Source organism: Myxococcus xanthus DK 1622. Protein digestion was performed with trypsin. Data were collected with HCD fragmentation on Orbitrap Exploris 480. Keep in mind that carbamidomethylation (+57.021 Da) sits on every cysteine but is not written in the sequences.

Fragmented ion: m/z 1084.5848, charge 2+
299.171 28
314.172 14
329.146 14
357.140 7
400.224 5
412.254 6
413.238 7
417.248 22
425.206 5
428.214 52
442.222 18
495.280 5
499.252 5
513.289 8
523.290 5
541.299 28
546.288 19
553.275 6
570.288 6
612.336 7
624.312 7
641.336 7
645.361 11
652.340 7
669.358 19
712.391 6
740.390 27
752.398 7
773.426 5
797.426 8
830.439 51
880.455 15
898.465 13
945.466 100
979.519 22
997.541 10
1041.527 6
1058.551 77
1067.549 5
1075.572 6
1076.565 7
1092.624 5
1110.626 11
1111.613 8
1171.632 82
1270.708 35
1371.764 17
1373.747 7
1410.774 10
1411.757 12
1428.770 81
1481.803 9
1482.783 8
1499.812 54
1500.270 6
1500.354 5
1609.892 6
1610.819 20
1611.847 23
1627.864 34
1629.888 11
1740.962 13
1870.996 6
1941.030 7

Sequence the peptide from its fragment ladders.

Since the precursor at m/z 1084.5848 has charge 2+, its neutral mass is 2167.155 Da.

Start at 19.018 (water plus a proton) and follow the y series from the C-terminus:
y(n) 417.248: +398.230 = a gap (residues unknown)
y(n) 546.288: +129.040 = E
y(n) 645.361: +99.073 = V
y(n) 773.426: +128.065 = Q
y(n) 830.439: +57.013 = G
y(n) 945.466: +115.027 = possibly D
y(n) 1058.551: +113.085 = L/I
y(n) 1171.632: +113.081 = L/I
y(n) 1270.708: +99.076 = V
y(n) 1371.764: +101.056 = T
y(n) 1428.770: +57.006 = G
y(n) 1499.812: +71.042 = A
y(n) 1627.864: +128.052 = Q
y(n) 1740.962: +113.098 = L/I
y(n) 1941.030: +200.068 = a gap that fits A + E (order open)
Remaining mass between the last y ion and MH+: 227.13 = a gap that fits A + R, or L/I + N, or Q + V (order open)

b ions: N-terminus first, starting mass one proton (1.007):
b(n) 299.171: +298.164 = a gap (residues unknown)
b(n) 428.214: +129.043 = E
b(n) 541.299: +113.085 = L/I
b(n) 669.358: +128.059 = Q
b(n) 740.390: +71.032 = A
b(n) 797.426: +57.036 = G
b(n) 898.465: +101.039 = T
b(n) 997.541: +99.076 = V
b(n) 1110.626: +113.085 = L/I

The complement of y 1941.030 lies 71.03 from b 299.171: A

Combined: {227.13}AELQAGTVLL{115.027}GQVE{398.230}. These steps give only the mass of each gap. L stands for leucine or isoleucine, which have the same mass.

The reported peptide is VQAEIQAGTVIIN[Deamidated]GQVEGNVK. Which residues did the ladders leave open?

- VQ: calculated 227.127, observed 227.13
- N[Deamidated]: calculated 115.027, observed 115.027
- GNVK: calculated 398.228, observed 398.230
The whole peptide comes to 2167.148 Da, against 2167.155 measured.

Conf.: confident, 99%
What each peak is: 945.466 y(9), 1171.632 y(11), 1428.770 y(14), 1058.551 y(10), 1499.812 y(15), 428.214 b(4), 830.439 y(8), 1270.708 y(12), 1627.864 y(16), 299.171 b(3), 541.299 b(5), 740.390 b(7), 417.248 y(4), 979.519 b(10)-H2O, 1610.819 y(16)-NH3, 669.358 b(6), 546.288 y(5), 1371.764 y(13), 880.455 b(9)-H2O, 314.172 int(AEI), 329.146 int(QAE), 898.465 b(9), 1740.962 y(17), 1411.757 y(14)-NH3, 1110.626 b(11), 645.361 y(6), 1410.774 y(14)-H2O, 997.541 b(10), 1481.803 y(15)-H2O, 1482.783 y(15)-NH3, 797.426 b(8), 1941.030 y(19), 652.340 b(6)-NH3, 1075.572 precursor-H2O 2+, 1041.527 y(10)-NH3, 400.224 y(4)-NH3, 773.426 y(7), 1092.624 b(11)-H2O, 523.290 b(5)-H2O